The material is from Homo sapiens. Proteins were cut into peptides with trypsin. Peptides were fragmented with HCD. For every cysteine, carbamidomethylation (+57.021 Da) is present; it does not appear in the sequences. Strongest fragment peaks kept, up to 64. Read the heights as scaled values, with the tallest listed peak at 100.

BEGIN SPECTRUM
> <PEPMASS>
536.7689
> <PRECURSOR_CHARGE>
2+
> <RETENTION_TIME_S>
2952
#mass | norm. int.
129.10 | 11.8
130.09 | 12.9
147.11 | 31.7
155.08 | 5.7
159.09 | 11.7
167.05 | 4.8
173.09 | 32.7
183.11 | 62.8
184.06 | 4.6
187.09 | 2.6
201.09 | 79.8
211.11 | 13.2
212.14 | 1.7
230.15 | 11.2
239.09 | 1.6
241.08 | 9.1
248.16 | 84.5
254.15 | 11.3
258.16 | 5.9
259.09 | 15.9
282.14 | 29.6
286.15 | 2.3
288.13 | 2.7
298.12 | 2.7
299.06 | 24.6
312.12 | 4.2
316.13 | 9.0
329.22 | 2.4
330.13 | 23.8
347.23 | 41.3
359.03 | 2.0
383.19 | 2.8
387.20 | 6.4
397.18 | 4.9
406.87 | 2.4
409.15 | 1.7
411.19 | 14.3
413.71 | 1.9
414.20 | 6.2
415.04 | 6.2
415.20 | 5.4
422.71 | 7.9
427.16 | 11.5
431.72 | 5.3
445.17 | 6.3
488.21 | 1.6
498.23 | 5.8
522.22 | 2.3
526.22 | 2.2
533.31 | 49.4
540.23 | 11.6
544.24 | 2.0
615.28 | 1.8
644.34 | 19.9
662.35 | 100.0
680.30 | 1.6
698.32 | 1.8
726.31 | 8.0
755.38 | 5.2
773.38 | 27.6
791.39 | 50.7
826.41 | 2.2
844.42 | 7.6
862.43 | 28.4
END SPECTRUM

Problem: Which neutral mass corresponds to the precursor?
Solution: The neutral mass is 1071.523 Da, from (m/z − 1.00728) × 2.

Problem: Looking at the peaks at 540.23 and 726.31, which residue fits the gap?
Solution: The spacing comes out at 186.08. That corresponds to tryptophan (W), residue mass 186.08.

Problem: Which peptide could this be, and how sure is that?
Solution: [Gln->pyro-Glu]-QVAEEWVTK (99%)

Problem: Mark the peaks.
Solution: y1-H2O 129.10, y1-NH3 130.09, y1 147.11, imm. W 159.09, internal-AE-CO 173.09, a2 183.11, internal-AE 201.09, b2 211.11, y2-H2O 230.15, internal-EE-H2O 241.08, y2 248.16, a3 254.15, internal-WV-CO 258.16, internal-EE 259.09, b3 282.14, internal-WV 286.15, internal-EW-CO 288.13, internal-EW-H2O 298.12, internal-AEE-H2O 312.12, internal-EW 316.13, y3-H2O 329.22, internal-AEE 330.13, y3 347.23, a4 383.19, internal-WVT 387.20, internal-EWV-H2O 397.18, b4 411.19, internal-EWV 415.20, y7-H2O++ 422.71, internal-EEW-H2O 427.16, y7++ 431.72, internal-EEW 445.17, b5-H2O 522.22, y4 533.31, b5 540.23, internal-EEWV 544.24, y5-H2O 644.34, y5 662.35, b6 726.31, y6-H2O 773.38, y6 791.39, y7-H2O 844.42, y7 862.43

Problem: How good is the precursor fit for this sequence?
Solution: A theoretical m/z of 536.7691 puts the error at -0.4 ppm.